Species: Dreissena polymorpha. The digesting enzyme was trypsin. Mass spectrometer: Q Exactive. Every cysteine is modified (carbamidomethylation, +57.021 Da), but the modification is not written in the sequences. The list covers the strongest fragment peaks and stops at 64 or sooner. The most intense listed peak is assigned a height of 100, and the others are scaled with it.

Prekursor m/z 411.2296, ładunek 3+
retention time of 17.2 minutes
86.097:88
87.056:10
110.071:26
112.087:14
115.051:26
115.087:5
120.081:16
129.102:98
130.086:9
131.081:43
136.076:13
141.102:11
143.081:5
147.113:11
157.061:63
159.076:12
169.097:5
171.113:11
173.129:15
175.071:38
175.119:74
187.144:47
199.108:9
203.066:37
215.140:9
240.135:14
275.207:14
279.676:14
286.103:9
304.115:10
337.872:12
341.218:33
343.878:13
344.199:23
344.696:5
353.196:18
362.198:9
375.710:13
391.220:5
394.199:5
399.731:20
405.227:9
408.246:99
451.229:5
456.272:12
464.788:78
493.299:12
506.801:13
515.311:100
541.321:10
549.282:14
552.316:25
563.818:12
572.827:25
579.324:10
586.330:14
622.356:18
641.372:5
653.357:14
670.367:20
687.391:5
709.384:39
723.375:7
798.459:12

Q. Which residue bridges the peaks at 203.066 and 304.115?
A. The two peaks differ by 101.049; this matches threonine (T), residue mass 101.048.

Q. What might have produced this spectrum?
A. SDTLKENLRR
Confidence: 0.99
Competing matches: none found

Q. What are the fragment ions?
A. 86.097 is L/I immonium | 87.056 is N immonium | 112.087 is R-17 immonium | 175.071 is a(2) | 175.119 is y(1) | 187.144 is int. TL-28 | 203.066 is b(2) | 215.140 is int. TL | 279.676 is y(4)^2 | 286.103 is b(3)-18 | 304.115 is b(3) | 343.878 is y(8)^3 | 344.199 is y(5)^2 | 399.731 is y(6)-17^2 | 405.227 is parent-18^3 | 408.246 is y(6)^2 | 451.229 is b(8)^2 | 456.272 is y(7)-17^2 | 464.788 is y(7)^2 | 506.801 is y(8)-17^2 | 515.311 is y(8)^2 | 541.321 is y(4)-17 | 563.818 is y(9)-18^2 | 572.827 is y(9)^2 | 670.367 is y(5)-17 | 687.391 is y(5) | 798.459 is y(6)-17